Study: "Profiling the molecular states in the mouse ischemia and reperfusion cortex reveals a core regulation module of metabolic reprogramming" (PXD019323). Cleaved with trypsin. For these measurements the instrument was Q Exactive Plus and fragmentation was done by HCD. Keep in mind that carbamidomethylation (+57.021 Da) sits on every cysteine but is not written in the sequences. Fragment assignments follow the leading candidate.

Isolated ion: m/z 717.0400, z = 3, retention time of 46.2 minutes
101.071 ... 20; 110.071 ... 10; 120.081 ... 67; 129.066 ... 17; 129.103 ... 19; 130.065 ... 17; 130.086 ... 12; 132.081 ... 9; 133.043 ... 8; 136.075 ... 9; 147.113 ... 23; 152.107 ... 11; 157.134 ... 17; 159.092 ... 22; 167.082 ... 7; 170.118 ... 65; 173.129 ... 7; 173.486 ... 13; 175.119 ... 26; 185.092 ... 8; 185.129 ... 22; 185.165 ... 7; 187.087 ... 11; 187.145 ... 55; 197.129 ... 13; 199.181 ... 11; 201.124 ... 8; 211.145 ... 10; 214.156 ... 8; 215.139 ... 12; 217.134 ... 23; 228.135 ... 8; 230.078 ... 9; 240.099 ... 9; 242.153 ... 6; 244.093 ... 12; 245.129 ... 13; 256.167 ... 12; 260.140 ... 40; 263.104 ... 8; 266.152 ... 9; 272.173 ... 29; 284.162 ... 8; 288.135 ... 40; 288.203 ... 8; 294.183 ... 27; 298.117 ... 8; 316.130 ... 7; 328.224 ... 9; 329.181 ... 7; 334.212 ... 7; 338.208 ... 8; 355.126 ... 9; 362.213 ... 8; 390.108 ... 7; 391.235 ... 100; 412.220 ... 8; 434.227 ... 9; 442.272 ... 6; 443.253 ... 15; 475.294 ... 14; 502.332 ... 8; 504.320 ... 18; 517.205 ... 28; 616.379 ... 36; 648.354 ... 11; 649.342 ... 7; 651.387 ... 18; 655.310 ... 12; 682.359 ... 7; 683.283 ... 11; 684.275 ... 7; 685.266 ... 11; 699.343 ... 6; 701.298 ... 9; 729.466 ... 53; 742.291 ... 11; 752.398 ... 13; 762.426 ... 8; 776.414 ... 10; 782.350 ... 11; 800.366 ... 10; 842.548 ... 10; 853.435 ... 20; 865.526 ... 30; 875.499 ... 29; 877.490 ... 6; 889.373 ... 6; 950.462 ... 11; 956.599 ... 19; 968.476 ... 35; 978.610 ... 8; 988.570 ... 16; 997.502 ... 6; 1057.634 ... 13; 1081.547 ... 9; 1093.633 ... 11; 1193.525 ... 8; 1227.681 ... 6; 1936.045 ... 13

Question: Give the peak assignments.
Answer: y1 (147.113) | y2 (294.183) | y3 (391.235) | y4 (504.320) | y5 (651.387) | y6 (865.526) | y7 (978.610) | y8 (1093.633) | b2 (288.135) | b4 (517.205) | b6 (701.298) | b7 (800.366) | y1-H2O (129.103) | y1-NH3 (130.086) | b6-H2O (683.283) | b7-H2O (782.350) | a2 (260.140) | PSV-H2O internal (266.152) | PSV internal (284.162) | PSVQ internal (412.220) | DIK(hib) internal (443.253) | IK(hib)F internal (475.294) | PSVQQD internal (655.310) | Imm-Q (101.071) | Imm-F (120.081) | Imm-W (159.092)

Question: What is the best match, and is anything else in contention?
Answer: TWNDPSVQQDIK(hib)FLPFK
Estimated confidence: strong
Lower-ranked matches: none in contention

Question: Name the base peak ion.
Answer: Identity of m/z 391.235: y3 - the last 3 residues (PFK), charge 1+.

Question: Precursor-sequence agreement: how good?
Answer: Theoretical m/z = 717.0370, thus error = +4.2 ppm.

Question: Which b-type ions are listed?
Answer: b2, b4, b6 and b7.